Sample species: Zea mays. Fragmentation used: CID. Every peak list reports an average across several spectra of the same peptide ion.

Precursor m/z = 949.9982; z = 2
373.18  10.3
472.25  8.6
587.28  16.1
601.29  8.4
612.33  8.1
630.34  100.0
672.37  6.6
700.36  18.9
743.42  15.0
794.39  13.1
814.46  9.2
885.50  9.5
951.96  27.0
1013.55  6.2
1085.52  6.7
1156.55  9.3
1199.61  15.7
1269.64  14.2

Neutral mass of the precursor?
First m/z − 1.00728, then × 2: 1897.982 Da.

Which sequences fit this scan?
VC[+57.0215]LVDIGEQAAIPEGISK, probability 0.99

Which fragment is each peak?
630.34: y6, 743.42: y7 +I, 814.46: y8 +A, 885.50: y9 +A, 1013.55: y10 +Q, 1199.61: y12 +GE, 373.18: b3 +VC[+57.0215]L, 472.25: b4 +V, 587.28: b5 +D, 700.36: b6 +I, 1085.52: b10, 1156.55: b11 +A, 1269.64: b12 +I, 612.33: y6-H2O, 672.37: a6

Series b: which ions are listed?
b3, b4, b5, b6, b10, b11 and b12.

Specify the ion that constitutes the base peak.
Assignment for m/z 630.34: y6, i.e. the last 6 residues (PEGISK), charge 1+.